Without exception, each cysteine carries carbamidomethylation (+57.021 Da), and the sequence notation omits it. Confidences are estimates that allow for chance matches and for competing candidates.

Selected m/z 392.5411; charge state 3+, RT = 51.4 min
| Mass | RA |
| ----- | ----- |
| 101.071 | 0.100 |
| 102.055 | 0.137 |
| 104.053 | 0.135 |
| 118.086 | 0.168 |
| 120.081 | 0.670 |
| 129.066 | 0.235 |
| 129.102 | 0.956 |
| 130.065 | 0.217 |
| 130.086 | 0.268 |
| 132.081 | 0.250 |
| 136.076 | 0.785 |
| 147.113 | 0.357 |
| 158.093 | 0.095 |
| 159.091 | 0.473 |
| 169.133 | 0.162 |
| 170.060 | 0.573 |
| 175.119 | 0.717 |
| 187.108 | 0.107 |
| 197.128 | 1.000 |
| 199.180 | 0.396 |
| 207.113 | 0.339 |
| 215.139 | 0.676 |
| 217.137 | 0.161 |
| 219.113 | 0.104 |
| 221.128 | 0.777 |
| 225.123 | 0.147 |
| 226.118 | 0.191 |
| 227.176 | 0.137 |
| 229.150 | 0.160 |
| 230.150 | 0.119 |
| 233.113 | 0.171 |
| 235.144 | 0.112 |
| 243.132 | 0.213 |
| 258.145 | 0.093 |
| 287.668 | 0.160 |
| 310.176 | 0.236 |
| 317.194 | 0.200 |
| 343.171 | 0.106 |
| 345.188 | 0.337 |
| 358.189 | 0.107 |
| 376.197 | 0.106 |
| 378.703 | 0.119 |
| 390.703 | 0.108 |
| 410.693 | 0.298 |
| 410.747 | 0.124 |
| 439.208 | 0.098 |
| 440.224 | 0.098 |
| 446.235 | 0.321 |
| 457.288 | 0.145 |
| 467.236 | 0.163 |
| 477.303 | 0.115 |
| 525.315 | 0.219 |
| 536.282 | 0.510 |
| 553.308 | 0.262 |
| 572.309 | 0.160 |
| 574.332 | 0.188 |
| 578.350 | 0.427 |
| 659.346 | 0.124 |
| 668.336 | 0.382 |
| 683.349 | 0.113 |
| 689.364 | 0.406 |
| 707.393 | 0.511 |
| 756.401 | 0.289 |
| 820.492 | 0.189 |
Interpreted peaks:
| m/z | ion |
|---|---|
| 175.12 | y1 +R |
| 317.19 | y3 +AA |
| 446.24 | y4 +E |
| 574.33 | y5 +K |
| 287.67 | y5^2 |
| 689.36 | y6 +D |
| 345.19 | y6^2 |
| 243.13 | b2 +EL |
| 158.09 | y1-NH3 |
| 225.12 | b2-H2O |
| 102.06 | a1 |
| 215.14 | a2 |
| 104.05 | imm. M |
Hits:
* ELLMDKEAAR: 99%
Modifications: none
Chemical formula: C49H86N14O17S
Calculated mass: 1174.6016 Da
Error: -0.1 ppm
Intensity explained: 21%
Bond coverage: 6 of 9
Taxon: Mus musculus
Precursor neutral mass: 1174.601 Da

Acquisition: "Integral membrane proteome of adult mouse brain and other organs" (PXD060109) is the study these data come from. The biological source of the sample is Mus musculus. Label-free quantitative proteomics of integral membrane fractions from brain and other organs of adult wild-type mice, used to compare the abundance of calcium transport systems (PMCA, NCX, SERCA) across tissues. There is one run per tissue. Recorded for this sample: genotype: wild type; material: spleen; extract: integral membrane fraction (carbonate-extracted); time: adult. The protein sample was treated with trypsin for digestion.